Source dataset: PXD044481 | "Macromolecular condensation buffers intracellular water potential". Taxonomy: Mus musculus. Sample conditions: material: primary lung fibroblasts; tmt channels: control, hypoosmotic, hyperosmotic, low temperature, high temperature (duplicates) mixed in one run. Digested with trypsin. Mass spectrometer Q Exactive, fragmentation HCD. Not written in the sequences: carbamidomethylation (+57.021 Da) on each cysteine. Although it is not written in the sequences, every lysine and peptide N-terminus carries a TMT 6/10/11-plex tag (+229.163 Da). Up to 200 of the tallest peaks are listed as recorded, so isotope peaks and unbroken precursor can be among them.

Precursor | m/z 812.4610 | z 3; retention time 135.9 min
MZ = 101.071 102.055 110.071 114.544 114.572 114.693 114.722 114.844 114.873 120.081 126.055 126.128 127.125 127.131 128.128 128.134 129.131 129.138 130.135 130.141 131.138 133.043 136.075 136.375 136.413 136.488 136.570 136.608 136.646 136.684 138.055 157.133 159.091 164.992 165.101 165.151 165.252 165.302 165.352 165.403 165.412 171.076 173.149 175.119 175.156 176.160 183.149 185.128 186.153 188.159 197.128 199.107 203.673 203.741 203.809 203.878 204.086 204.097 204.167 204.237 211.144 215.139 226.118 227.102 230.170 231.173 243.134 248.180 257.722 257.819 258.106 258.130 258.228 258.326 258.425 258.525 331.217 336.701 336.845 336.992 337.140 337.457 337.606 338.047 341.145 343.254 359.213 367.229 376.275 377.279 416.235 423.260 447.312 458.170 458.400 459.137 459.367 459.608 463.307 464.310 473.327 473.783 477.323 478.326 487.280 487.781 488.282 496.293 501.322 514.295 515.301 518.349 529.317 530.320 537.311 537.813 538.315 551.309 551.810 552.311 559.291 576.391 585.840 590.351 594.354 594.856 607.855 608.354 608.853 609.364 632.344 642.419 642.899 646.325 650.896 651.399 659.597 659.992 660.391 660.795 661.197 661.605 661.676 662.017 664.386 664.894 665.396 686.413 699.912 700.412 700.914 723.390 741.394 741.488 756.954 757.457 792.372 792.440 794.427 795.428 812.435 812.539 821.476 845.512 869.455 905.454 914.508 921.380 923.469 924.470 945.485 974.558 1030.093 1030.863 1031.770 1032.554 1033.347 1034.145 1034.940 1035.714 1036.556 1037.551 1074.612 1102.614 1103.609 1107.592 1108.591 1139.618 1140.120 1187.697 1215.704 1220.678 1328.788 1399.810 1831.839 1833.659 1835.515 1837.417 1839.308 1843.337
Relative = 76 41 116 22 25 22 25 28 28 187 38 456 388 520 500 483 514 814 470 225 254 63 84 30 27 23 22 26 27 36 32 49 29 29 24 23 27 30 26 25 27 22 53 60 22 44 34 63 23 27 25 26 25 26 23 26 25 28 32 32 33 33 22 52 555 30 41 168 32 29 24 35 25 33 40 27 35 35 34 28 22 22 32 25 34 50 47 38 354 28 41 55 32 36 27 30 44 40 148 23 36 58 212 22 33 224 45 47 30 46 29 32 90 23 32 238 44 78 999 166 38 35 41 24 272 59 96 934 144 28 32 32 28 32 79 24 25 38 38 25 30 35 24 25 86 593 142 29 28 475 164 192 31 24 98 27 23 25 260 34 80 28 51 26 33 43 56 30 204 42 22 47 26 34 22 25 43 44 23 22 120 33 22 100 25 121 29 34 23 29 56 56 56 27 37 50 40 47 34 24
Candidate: EKEEQILALEADMTK (0.99)
Modifications: only the fixed ones | Elemental formula: C98[13C]12H186N21[15N]3O34S | Calculated monoisotopic mass: 2434.3598 Da | Error: +0.6 ppm | Intensity explained: 62% | Species: Mus musculus | Measured neutral mass: 2434.361 Da | Order taken from the database: K2-E3
Identified fragments:
Imm-Q: 101.071
Imm-E: 102.055
tag reporter: 126.128
tag reporter: 127.125
tag reporter: 127.131
tag reporter: 128.128
tag reporter: 128.134
tag reporter: 129.131
tag reporter: 129.138
tag reporter: 130.135
tag reporter: 130.141
tag reporter: 131.138
int LA-CO: 157.133
int LA: 185.128
int LE-CO: 215.139
whole tag: 230.170
whole tag 13C: 231.173
int LE: 243.134
int EQ: 258.106
a1: 331.217
b1: 359.213
y1: 376.275
y1 13C: 377.279
b3 2+: 423.260
y2: 477.323
y2 13C: 478.326
b4 2+: 487.781
b4 2+ 13C: 488.282
b5 2+: 551.810
b5 2+ 13C: 552.311
y3-H2O: 590.351
b7 2+: 664.894
b7 2+ 13C: 665.396
b8 2+: 700.412
b8 2+ 13C: 700.914
y4: 723.390
b9 2+: 756.954
b9 2+ 13C: 757.457
y5: 794.427
y5 13C: 795.428
b10 2+: 821.476
b3: 845.512
y6-H2O: 905.454
b12 2+: 914.508
y6: 923.469
y6 13C: 924.470
b4: 974.558
y7: 1036.556
y7 13C: 1037.551
a5: 1074.612
b5: 1102.614
b5 13C: 1103.609
y8: 1107.592
y8 13C: 1108.591
a6: 1187.697
b6: 1215.704
y9: 1220.678
b7: 1328.788
b8: 1399.810